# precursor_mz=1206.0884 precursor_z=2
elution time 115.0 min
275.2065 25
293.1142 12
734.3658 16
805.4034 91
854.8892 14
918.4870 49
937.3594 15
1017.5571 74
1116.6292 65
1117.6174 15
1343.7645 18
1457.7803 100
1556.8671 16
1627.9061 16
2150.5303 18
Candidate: YEDNFDAVNNLVVIAQDTDKK (prob. 0.99)
Modifications: none
Calculated mass: 2410.1652 Da
Bonds covered: 11 of 20
From protein: Oxygen-evolving enhancer protein 2, chloroplastic (PSBP, P11471)
Protein positions: 106-126
Species: Chlamydomonas reinhardtii
Peak labels: 275.2065 (y2); 293.1142 (b2); 734.3658 (y6); 805.4034 (y7); 918.4870 (y8); 937.3594 (b8-NH3); 1017.5571 (y9); 1116.6292 (y10); 1343.7645 (y12); 1457.7803 (y13); 1556.8671 (y14); 1627.9061 (y15)

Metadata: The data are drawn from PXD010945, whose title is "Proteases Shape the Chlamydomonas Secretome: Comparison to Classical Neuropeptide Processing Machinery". Sampled organism(s): Chlamydomonas reinhardtii. Peptides were produced with trypsin as the protease. Tandem mass spectra were obtained on Orbitrap Fusion.